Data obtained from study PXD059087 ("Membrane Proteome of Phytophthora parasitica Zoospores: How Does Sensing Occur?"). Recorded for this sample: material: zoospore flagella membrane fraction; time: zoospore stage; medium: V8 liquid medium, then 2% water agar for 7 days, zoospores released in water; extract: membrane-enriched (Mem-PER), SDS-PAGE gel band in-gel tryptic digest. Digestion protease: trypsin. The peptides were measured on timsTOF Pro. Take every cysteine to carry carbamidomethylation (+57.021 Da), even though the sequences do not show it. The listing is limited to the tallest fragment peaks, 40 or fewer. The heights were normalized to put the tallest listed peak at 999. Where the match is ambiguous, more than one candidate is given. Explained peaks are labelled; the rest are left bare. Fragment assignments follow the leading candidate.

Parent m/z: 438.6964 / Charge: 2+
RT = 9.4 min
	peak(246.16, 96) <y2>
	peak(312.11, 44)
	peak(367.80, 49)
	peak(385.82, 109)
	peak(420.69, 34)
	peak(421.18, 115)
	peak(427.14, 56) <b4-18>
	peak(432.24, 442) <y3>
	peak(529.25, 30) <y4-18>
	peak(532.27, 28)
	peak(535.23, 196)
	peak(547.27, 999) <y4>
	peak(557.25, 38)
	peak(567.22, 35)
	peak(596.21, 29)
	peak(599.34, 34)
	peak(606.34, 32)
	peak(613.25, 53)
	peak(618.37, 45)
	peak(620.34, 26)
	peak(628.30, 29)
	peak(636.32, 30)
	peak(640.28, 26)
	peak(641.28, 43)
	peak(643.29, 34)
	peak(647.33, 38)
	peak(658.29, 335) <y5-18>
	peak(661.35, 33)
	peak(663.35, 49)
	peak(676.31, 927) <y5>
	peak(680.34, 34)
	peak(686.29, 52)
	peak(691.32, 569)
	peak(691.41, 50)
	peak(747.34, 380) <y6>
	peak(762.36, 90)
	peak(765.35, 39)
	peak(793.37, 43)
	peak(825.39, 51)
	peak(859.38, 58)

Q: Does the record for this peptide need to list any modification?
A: Nope.

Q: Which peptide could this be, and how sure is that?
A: EAEDWAR
Confidence: 0.99

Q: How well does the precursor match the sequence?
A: Theoretical m/z 438.6959; mass error +1.0 ppm.

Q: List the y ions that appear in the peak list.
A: y2, y3, y4, y5 and y6.

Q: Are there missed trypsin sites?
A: Count: 0.